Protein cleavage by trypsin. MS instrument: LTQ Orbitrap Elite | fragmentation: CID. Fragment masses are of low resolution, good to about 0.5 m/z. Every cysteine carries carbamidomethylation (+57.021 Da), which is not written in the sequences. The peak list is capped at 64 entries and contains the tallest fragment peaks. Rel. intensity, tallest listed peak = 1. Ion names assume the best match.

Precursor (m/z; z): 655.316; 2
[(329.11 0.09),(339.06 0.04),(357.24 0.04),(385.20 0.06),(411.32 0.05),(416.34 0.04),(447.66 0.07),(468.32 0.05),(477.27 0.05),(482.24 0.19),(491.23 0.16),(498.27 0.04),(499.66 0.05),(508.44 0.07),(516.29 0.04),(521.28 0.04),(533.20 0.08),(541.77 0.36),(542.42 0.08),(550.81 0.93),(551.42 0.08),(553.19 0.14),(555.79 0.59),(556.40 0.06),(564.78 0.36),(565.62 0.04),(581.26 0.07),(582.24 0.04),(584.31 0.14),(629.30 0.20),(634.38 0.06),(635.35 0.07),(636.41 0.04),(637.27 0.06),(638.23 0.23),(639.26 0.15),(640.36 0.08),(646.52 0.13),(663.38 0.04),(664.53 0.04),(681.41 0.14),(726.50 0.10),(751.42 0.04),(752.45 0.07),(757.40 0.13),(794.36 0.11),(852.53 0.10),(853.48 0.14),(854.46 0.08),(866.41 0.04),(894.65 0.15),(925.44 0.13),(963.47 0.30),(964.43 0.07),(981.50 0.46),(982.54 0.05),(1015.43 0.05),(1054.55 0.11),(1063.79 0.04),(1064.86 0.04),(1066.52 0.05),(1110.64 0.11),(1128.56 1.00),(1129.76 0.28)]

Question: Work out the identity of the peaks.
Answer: y2 = 329.11, y3 = 416.34, y4 = 553.19, y5 = 681.41, y6 = 794.36, y7 = 925.44, y8 = 1054.55, y9++ = 584.31, b4 = 385.20, b5 = 516.29, b6 = 629.30, b7 = 757.40, b9 = 981.50, b9++ = 491.23, b10 = 1128.56, b10++ = 564.78, y5-H2O = 663.38, b5-H2O = 498.27, b9-H2O = 963.47, b10-H2O = 1110.64, a4 = 357.24, precursor-H2O++ = 646.52, b9 iso1 = 982.54, b10 iso1 = 1129.76

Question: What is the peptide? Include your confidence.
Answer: AAIEMLQHSFY
Chance of being right: 99%
Other contenders: none in contention

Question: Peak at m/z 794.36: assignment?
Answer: The identity of the m/z 794.36 peak is y6: the last 6 residues (LQHSFY), charge 1+.

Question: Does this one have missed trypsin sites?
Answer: No, none.